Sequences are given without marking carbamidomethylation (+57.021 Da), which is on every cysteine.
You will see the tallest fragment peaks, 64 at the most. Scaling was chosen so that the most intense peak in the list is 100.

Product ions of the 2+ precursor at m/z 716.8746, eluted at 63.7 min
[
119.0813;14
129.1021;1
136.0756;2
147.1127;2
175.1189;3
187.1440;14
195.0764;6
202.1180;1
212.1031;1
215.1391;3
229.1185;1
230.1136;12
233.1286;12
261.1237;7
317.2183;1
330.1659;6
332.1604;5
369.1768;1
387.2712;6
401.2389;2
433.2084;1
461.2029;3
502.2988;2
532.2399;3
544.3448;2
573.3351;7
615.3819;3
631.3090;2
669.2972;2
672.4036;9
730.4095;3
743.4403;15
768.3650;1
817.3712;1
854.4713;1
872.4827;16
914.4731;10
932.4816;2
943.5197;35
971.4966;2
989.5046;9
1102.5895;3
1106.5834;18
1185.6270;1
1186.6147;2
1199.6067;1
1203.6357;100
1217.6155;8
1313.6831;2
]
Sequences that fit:
1. TQPYAEAVADLVR [0.99]
Modifications: none
Theoretical neutral mass: 1431.7358 Da
Precursor error: -0.8 ppm
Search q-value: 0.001
Neutral mass: 1431.735 Da
Annotated peaks: y11 = 1203.6357, y9 = 943.5197, y10 = 1106.5834, y8 = 872.4827, y7 = 743.4403, b2 = 230.1136, internal PY-CO = 233.1286, y6 = 672.4036, internal PY = 261.1237, y5 = 573.3351, y3 = 387.2712, internal PYA = 332.1604, internal PYAE = 461.2029, internal PYAEA = 532.2399, y1 = 175.1189, y12-H2O = 1313.6831, immonium Y = 136.0756, y4 = 502.2988, internal PYAEAV = 631.3090, y11-NH3 = 1186.6147, b2-H2O = 212.1031, a2 = 202.1180, y8-H2O = 854.4713, internal DL = 229.1185, y11-H2O = 1185.6270

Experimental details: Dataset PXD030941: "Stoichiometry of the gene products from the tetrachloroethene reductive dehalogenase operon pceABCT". The enzyme used for digestion was trypsin. The data come from Orbitrap Exploris 480.